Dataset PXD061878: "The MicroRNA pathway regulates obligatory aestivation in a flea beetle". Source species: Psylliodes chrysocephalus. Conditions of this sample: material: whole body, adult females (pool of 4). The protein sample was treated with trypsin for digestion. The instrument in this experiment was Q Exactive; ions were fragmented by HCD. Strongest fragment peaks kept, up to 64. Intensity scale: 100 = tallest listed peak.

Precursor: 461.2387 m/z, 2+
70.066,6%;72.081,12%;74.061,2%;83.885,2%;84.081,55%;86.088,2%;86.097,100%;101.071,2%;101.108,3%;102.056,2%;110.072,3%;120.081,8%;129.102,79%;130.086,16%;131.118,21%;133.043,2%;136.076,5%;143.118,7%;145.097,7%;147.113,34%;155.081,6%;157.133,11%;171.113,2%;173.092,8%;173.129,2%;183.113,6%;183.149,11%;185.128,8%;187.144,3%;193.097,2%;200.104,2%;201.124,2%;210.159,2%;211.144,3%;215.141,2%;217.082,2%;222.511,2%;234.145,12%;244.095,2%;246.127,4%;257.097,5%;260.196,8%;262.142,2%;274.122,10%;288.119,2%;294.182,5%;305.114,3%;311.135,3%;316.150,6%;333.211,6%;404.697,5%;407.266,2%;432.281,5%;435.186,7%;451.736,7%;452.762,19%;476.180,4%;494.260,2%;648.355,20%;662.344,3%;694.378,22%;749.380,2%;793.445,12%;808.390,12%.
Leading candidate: LC(cam)TDVVSK, 99%
Calculated monoisotopic mass: 920.4637 Da; Precursor mass error: -0.9 ppm; Explained intensity: 62%; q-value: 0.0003; Source protein: Transferrin-like domain-containing protein (PSYICH_LOCUS2989, A0A9P0G9J0)
Identified fragments:
70.066,6% ?;72.081,12% V immonium;74.061,2% T immonium;83.885,2% ?;84.081,55% K-NH3 immonium;86.088,2% ?;86.097,100% L/I immonium;101.071,2% ?;101.108,3% K immonium;102.056,2% ?;110.072,3% ?;120.081,8% ?;129.102,79% y1-H2O+;130.086,16% y1-NH3+;131.118,21% ?;133.043,2% C(cam) immonium;136.076,5% ?;143.118,7% ?;145.097,7% ?;147.113,34% y1+;155.081,6% ?;157.133,11% ?;171.113,2% ?;173.092,8% ?;173.129,2% ?;183.113,6% ?;183.149,11% ?;185.128,8% ?;187.144,3% ?;193.097,2% ?;200.104,2% ?;201.124,2% ?;210.159,2% ?;211.144,3% ?;215.141,2% ?;217.082,2% ?;222.511,2% ?;234.145,12% y2+;244.095,2% ?;246.127,4% a2+;257.097,5% ?;260.196,8% ?;262.142,2% ?;274.122,10% b2+;288.119,2% ?;294.182,5% ?;305.114,3% ?;311.135,3% ?;316.150,6% internal TDV;333.211,6% y3+;404.697,5% y7++;407.266,2% ?;432.281,5% y4+;435.186,7% ?;451.736,7% ?;452.762,19% ?;476.180,4% internal C(cam)TDV;494.260,2% ?;648.355,20% y6+;662.344,3% ?;694.378,22% ?;749.380,2% ?;793.445,12% ?;808.390,12% y7+.